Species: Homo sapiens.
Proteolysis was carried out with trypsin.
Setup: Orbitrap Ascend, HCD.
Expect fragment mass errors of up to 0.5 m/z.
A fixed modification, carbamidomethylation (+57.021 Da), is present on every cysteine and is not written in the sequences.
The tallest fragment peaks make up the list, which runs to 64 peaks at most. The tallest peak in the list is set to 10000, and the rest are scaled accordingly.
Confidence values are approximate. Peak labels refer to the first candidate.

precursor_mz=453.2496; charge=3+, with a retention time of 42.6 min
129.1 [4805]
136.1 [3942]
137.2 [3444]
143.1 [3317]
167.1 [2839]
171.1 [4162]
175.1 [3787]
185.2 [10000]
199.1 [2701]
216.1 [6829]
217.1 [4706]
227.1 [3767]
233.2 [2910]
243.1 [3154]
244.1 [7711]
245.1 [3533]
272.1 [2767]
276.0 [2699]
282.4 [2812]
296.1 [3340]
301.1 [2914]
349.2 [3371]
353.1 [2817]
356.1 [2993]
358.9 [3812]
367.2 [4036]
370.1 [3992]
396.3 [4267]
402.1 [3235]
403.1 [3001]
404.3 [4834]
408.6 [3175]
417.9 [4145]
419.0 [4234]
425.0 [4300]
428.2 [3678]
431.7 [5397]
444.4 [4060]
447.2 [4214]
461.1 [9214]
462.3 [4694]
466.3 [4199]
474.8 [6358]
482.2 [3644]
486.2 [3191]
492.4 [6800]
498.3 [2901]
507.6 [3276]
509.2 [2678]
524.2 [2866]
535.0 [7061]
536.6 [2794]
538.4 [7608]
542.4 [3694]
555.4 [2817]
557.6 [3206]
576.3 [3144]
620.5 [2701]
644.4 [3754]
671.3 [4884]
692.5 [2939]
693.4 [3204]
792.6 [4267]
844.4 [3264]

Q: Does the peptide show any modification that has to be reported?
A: Yes, it bears a heavy SILAC label on K1 and a heavy SILAC label on R11.

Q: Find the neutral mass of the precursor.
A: From (m/z − 1.00728) × 3 we get 1356.727 Da.

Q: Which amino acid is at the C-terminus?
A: Arginine, written R.

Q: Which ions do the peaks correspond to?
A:
* 185.2 = y1
* 396.3 = y3 or b3
* 417.9 = y7(2+)
* 482.2 = y8(2+) or b8(2+)
* 524.2 = b4
* 167.1 = y1-18
* 282.4 = y2
* 199.1 = b3(2+) or y3(2+)
* 509.2 = y4

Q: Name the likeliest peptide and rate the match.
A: K[Label:13C(6)15N(2)]QMQDIPINPR[Label:13C(6)15N(4)]
Reliability: 90%
Could also be: none

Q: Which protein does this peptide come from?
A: DNA polymerase iota (POLI, Q9UNA4), residues 575 to 585.

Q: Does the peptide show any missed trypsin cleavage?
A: Missed cleavages: none.

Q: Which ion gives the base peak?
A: The ion y1 accounts for m/z 185.2: the last residue (R), charge 1+.

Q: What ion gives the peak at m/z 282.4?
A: Ion y2 is the peak at m/z 282.4: the last 2 residues (PR), charge 1+.